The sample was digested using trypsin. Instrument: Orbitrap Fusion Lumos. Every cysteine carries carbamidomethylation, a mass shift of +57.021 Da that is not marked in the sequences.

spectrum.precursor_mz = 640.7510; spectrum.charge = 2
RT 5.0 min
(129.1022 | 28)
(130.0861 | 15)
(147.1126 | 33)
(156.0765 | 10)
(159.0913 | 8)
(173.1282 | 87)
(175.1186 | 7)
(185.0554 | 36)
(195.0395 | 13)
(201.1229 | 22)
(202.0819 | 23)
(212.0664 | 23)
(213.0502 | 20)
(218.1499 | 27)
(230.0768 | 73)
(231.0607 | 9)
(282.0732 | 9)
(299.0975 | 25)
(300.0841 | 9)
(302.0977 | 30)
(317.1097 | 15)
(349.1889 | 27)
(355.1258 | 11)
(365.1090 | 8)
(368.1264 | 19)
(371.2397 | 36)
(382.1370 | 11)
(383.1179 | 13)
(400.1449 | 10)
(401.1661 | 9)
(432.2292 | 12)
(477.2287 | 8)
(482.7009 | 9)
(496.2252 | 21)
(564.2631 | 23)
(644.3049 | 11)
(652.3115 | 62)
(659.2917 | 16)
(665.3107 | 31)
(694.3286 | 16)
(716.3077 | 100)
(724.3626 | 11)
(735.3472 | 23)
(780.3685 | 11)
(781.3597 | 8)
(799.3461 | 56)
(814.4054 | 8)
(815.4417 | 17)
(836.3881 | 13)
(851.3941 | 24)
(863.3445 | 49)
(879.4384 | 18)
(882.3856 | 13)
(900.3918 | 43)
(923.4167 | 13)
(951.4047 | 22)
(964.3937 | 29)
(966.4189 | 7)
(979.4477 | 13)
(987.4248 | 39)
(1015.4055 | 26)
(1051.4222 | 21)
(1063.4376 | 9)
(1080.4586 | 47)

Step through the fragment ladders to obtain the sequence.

From precursor m/z 640.7510 and charge 2+, the neutral mass comes to 1279.487 Da.

The y series is read from the C-terminus and starts from water plus a proton (19.018):
y1 147.1126: +128.0948 = K
y2 218.1499: +71.0373 = A
y3 349.1889: +131.0390 = M
y4 496.2252: +147.0363 = M(+15.99)
y5 659.2917: +163.0665 = Y
y6 716.3077: +57.0160 = G
y7 863.3445: +147.0368 = M(+15.99)
y8 964.3937: +101.0492 = T
y9 1051.4222: +87.0285 = S
Last y -> MH+ (whole peptide): 229.07 = a gap consistent with D + N

b ions, from the N-terminus, starting at a proton (1.007):
b2 230.0768: +229.0695 = a gap consistent with D + N
b3 317.1097: +87.0329 = S

From these steps alone: [gap 229.0695]STM[+15.9949]GYM[+15.9949]MAK.

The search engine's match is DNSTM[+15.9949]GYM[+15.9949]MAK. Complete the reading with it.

Gap 229.0695 -> DN (229.070)
Its calculated mass is 1279.488 Da, and the precursor gives 1279.487.

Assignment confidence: 0.95
Lower-ranked matches: DNSTM[+15.9949]GYMM[+15.9949]AK	0.05
Interpreted peaks (best match): [(147.1126, "y1 +K"), (218.1499, "y2 +A"), (349.1889, "y3 +M"), (496.2252, "y4 +M[+15.9949]"), (659.2917, "y5 +Y"), (716.3077, "y6 +G"), (863.3445, "y7 +M[+15.9949]"), (964.3937, "y8 +T"), (482.7009, "y8²⁺"), (1051.4222, "y9 +S"), (230.0768, "b2 +DN"), (317.1097, "b3 +S"), (129.1022, "y1-H2O"), (130.0861, "y1-NH3"), (201.1229, "y2-NH3"), (432.2292, "y4-CH4SO"), (652.3115, "y6-CH4SO"), (799.3461, "y7-CH4SO"), (900.3918, "y8-CH4SO"), (987.4248, "y9-CH4SO"), (212.0664, "b2-H2O"), (213.0502, "b2-NH3"), (299.0975, "b3-H2O"), (300.0841, "b3-NH3"), (400.1449, "b4-H2O"), (202.0819, "a2"), (368.1264, "int. M[+15.9949]GY")]